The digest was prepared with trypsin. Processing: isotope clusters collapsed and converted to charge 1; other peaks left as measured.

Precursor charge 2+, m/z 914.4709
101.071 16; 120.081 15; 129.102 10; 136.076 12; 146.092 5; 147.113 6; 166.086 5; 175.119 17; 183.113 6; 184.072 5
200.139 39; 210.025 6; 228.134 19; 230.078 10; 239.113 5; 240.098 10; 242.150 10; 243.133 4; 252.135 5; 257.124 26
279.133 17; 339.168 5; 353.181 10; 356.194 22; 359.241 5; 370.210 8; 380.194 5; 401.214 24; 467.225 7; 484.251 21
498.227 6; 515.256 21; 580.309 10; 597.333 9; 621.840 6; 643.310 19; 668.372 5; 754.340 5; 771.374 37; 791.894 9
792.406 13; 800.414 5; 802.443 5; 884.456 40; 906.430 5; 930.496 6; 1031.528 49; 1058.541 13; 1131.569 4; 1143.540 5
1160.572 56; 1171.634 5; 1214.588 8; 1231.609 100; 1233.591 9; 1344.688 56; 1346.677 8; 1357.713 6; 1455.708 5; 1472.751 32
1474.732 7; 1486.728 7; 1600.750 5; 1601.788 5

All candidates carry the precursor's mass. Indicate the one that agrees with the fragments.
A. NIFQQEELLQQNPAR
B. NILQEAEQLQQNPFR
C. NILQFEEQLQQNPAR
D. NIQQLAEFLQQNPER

D, peptide NIQQLAEFLQQNPER. Count of matched b and y ions: 2 for A, 2 for B, 2 for C and 16 for D.

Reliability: very strong, 99%
Identified fragments: 101.071 Imm-Q | 120.081 Imm-F | 175.119 y1 | 200.139 a2 | 228.134 b2 | 242.150 IQ internal | 257.124 QQ internal | 339.168 b3-NH3 | 356.194 b3 | 370.210 IQQ internal | 401.214 y3 | 467.225 b4-NH3 | 484.251 b4 | 498.227 y4-NH3 | 515.256 y4 | 580.309 b5-NH3 | 597.333 b5 | 643.310 y5 | 668.372 b6 | 754.340 y6-NH3 | 771.374 y6 | 791.894 y13-H2O++ | 884.456 y7 | 1031.528 y8 | 1143.540 y9-NH3 | 1160.572 y9 | 1214.588 y10-NH3 | 1231.609 y10 | 1344.688 y11 | 1455.708 y12-NH3 | 1472.751 y12